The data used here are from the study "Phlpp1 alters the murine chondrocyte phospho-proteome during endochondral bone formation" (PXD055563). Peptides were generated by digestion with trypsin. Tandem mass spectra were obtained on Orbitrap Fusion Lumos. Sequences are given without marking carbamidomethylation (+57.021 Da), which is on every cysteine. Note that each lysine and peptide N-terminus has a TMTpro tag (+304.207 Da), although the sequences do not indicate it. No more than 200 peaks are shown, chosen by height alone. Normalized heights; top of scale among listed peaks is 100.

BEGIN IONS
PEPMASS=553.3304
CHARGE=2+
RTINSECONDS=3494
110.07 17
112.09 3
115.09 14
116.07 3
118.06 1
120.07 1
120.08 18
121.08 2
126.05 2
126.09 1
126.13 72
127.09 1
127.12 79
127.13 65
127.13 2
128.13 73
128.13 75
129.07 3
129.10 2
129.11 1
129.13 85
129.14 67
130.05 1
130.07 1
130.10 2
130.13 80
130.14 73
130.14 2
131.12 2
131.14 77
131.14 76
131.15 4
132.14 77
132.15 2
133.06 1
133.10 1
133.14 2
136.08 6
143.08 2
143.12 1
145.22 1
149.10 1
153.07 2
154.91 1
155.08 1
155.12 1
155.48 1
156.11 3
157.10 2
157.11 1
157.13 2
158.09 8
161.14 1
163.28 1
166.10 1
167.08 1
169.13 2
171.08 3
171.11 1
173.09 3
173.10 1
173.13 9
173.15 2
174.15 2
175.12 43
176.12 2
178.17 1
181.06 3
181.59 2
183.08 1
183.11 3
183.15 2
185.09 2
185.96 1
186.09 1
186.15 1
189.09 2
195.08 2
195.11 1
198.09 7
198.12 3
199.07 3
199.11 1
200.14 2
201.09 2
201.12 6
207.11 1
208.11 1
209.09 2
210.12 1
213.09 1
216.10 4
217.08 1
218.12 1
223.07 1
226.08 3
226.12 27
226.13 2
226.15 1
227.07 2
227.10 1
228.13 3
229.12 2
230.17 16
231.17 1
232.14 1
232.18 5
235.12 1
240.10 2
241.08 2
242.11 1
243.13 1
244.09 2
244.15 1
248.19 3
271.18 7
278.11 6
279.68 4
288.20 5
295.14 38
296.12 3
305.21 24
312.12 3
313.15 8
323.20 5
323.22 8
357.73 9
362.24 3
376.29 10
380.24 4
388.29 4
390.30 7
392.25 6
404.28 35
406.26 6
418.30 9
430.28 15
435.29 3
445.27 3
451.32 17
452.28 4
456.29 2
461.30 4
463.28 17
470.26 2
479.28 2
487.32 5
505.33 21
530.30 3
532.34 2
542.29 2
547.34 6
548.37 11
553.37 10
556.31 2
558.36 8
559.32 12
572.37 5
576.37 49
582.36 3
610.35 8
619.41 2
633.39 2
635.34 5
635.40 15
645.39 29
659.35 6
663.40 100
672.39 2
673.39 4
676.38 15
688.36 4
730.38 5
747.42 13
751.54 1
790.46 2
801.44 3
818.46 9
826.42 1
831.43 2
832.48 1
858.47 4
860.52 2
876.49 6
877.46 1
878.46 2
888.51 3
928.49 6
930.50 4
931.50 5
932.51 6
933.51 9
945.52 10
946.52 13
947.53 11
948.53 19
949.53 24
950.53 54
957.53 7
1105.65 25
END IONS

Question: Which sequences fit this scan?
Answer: LEEAALR, 99%

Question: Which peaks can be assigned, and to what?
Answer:
R-NH3 immonium 112.09
tag reporter 126.13
tag reporter 127.12
tag reporter 127.13
tag reporter 127.13
tag reporter 128.13
tag reporter 128.13
R immonium 129.11
tag reporter 129.13
tag reporter 129.14
tag reporter 130.13
tag reporter 130.14
tag reporter 130.14
tag reporter 131.14
tag reporter 131.14
tag reporter 131.15
tag reporter 132.14
tag reporter 132.15
tag reporter 133.14
y1-H2O 157.11
y1-NH3 158.09
y1 175.12
y1 isotope 176.12
y2-NH3 271.18
y2 288.20
cleaved tag 305.21
a1 390.30
b1 418.30
y4 430.28
y5-NH3 542.29
b2 547.34
y5 559.32
b3 676.38
y6 688.36
b4 747.42
a5 790.46
b5 818.46
parent 1105.65

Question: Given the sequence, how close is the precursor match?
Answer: From the calculated m/z, 553.3305, an error of -0.1 ppm follows.

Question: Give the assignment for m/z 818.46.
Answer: The identity of the m/z 818.46 peak is b5: the first 5 residues (LEEAA), charge 1+.